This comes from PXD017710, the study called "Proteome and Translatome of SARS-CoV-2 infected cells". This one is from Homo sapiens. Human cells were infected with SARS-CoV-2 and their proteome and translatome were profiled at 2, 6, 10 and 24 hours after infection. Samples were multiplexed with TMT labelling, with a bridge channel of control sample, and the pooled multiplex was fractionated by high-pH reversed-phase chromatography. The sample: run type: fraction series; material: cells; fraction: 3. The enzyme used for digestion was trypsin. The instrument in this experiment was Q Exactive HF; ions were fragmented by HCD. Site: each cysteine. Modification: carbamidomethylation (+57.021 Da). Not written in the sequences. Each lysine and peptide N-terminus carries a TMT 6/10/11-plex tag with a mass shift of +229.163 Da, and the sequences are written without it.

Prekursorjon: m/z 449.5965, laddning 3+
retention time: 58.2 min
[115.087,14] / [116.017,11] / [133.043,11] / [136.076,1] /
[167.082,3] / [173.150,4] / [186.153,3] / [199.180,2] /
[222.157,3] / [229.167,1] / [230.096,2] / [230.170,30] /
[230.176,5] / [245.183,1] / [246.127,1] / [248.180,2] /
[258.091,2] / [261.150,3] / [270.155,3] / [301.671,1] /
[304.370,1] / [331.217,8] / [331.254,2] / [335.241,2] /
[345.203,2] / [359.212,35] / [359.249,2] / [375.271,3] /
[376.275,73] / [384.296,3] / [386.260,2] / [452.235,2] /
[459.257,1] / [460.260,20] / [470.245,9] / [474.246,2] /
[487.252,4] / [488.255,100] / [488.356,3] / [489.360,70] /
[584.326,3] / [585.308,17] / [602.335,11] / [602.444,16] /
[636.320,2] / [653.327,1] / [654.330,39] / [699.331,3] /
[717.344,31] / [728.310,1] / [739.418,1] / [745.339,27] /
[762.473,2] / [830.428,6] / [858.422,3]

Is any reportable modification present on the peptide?
No reportable modification.

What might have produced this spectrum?
EEPCLLK
Conf.: high
Runners-up: none

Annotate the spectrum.
y(1) (376.275), y(2) (489.360), y(2)(2+) (245.183), y(3) (602.444), y(4) (762.473), b(1) (359.212), b(2) (488.255), b(3) (585.308), b(4) (745.339), b(5) (858.422), y(1)-NH3 (359.249), b(2)-H2O (470.245), a(1) (331.217), a(2) (460.260), a(4) (717.344), a(5) (830.428), int PC-CO (230.096), int PC (258.091), imm. C(cam) (133.043), whole tag (230.170)

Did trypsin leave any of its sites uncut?
It has none.

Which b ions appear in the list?
b1, b2, b3, b4 and b5.

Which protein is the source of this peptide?
Filamin-A (FLNA, P21333), residues 1994 to 2000; the same sequence is also encoded elsewhere (other genes: 1).